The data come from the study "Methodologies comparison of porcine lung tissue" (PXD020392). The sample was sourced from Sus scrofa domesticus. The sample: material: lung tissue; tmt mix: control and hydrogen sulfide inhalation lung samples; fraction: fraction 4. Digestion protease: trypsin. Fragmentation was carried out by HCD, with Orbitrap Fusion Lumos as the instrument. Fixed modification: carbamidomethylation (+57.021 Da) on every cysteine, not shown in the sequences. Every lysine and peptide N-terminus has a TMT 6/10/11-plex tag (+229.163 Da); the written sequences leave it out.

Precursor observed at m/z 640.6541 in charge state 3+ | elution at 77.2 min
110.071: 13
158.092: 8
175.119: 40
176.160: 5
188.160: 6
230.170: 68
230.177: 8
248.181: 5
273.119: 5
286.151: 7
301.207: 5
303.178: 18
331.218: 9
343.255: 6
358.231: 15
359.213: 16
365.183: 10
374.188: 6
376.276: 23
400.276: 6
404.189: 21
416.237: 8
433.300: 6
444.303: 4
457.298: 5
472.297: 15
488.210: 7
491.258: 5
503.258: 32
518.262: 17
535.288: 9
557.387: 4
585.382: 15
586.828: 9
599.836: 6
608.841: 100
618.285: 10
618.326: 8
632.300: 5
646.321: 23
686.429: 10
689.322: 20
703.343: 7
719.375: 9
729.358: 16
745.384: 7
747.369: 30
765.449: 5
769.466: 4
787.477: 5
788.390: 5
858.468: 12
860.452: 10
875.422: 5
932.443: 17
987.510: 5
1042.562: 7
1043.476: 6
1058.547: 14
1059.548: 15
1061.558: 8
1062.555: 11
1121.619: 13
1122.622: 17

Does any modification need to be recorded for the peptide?
No, nothing to report.

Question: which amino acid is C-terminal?
Arginine, symbol R.

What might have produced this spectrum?
QCQTLQGSVADAEQR (high, 99%)

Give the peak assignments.
y(1)-NH3 (158.092), y(1) (175.119), cleaved tag (230.170), int QGS (273.119), y(2)-NH3 (286.151), y(2) (303.178), b(1) (358.231), y(4) (503.258), b(2) (518.262), y(5) (618.285), a(3) (618.326), b(3) (646.321), y(6) (689.322), a(4) (719.375), b(4)-H2O (729.358), b(4) (747.369), y(7) (788.390), b(5) (860.452), y(8) (875.422), y(9) (932.443), y(10)-NH3 (1043.476)

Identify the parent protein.
Keratin 8 (KRT8, A0A4X1WBM7), residues 375 to 389 (not unique: other genes encoding it, 1).

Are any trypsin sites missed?
No.